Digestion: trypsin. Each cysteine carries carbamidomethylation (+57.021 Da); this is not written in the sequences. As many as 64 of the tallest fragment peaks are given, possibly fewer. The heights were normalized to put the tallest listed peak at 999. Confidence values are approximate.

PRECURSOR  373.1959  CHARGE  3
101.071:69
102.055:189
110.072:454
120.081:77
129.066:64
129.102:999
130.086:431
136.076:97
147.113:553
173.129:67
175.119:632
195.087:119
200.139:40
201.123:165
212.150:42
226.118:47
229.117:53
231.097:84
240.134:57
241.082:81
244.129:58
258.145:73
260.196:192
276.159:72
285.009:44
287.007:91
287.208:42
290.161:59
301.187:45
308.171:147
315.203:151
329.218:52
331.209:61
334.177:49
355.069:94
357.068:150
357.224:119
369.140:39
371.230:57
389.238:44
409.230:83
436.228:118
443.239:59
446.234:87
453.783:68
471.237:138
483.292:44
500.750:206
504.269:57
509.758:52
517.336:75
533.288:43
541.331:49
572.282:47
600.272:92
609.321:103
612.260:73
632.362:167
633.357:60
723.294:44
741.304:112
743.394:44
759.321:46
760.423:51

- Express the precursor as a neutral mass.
  Computed: 1116.566 Da. Method: (m/z − 1.00728) × 3.

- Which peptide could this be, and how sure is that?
  VEEQDKEIK
Confidence: 99%
Runners-up: none

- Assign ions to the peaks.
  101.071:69 imm(Q)
102.055:189 imm(E)
110.072:454 unassigned
120.081:77 unassigned
129.066:64 unassigned
129.102:999 y1-H2O
130.086:431 y1-NH3
136.076:97 unassigned
147.113:553 y1
173.129:67 unassigned
175.119:632 unassigned
195.087:119 unassigned
200.139:40 unassigned
201.123:165 a2
212.150:42 unassigned
226.118:47 unassigned
229.117:53 b2
231.097:84 unassigned
240.134:57 unassigned
241.082:81 unassigned
244.129:58 unassigned
258.145:73 unassigned
260.196:192 y2
276.159:72 unassigned
285.009:44 unassigned
287.007:91 unassigned
287.208:42 unassigned
290.161:59 unassigned
301.187:45 unassigned
308.171:147 y5-NH3^2
315.203:151 unassigned
329.218:52 unassigned
331.209:61 unassigned
334.177:49 unassigned
355.069:94 unassigned
357.068:150 unassigned
357.224:119 unassigned
369.140:39 unassigned
371.230:57 y3-H2O
389.238:44 y3
409.230:83 unassigned
436.228:118 y7-H2O^2
443.239:59 unassigned
446.234:87 unassigned
453.783:68 unassigned
471.237:138 unassigned
483.292:44 unassigned
500.750:206 y8-H2O^2
504.269:57 unassigned
509.758:52 y8^2
517.336:75 y4
533.288:43 unassigned
541.331:49 unassigned
572.282:47 unassigned
600.272:92 unassigned
609.321:103 unassigned
612.260:73 unassigned
632.362:167 y5
633.357:60 unassigned
723.294:44 unassigned
741.304:112 unassigned
743.394:44 y6-NH3
759.321:46 unassigned
760.423:51 y6

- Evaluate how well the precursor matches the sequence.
  m/z calculated: 373.1960. Resulting error: -0.4 ppm.